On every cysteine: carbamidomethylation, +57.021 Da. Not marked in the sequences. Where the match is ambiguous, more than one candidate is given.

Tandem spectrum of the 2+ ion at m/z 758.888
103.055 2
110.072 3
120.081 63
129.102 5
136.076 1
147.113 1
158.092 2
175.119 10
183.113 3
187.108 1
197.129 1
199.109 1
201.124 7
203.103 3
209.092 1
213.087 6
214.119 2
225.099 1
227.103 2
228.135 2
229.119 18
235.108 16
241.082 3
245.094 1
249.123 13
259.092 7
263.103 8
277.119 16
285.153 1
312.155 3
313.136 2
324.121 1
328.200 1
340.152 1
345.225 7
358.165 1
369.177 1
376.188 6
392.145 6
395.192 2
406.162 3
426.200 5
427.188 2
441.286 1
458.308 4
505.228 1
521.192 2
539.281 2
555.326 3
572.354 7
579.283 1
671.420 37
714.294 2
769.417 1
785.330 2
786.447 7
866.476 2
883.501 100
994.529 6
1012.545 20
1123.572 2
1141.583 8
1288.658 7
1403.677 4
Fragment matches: imm(F) at 120.081; y1-NH3 at 158.092; y1 at 175.119; int EP-CO at 199.109; a2 at 201.124; int EP-H2O at 209.092; int PD at 213.087; int VN at 214.119; int EP at 227.103; int NI at 228.135; b2 at 229.119; int DF-CO at 235.108; int EE-H2O at 241.082; int FE-CO at 249.123; int EE at 259.092; int DF at 263.103; int FE at 277.119; int PDV at 312.155; y3-NH3 at 328.200; y3 at 345.225; b3 at 376.188; int DFE at 392.145; int FEE at 406.162; int PDVN at 426.200; y4-NH3 at 441.286; y4 at 458.308; b4 at 505.228; int DFEE at 521.192; int PDVNI at 539.281; y5-NH3 at 555.326; y5 at 572.354; y6 at 671.420; y7-NH3 at 769.417; y7 at 786.447; y8-NH3 at 866.476; y8 at 883.501; y9-H2O at 994.529; y9 at 1012.545; y10-H2O at 1123.572; y10 at 1141.583; y11 at 1288.658; y12 at 1403.677
Rank 1: IDFEEPDVNIGIR, 99%
Backbone bonds with an ion: 11 of 12
Measured neutral mass: 1515.761 Da

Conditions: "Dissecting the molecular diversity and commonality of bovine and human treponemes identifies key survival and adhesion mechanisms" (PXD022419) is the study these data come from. Comparative genomics of bovine digital dermatitis treponemes, human treponemes and a bovine gastrointestinal treponeme, supported by shotgun proteomics of the sequenced strains grown in routine culture. Proteomes were used to confirm expression of genes unique to bovine strains, such as the phosphate utilisation cluster and the mannuronic acid sugar pathway. Recorded for this sample: material: cell pellet. The proteins underwent trypsin digestion. Recorded on Q Exactive.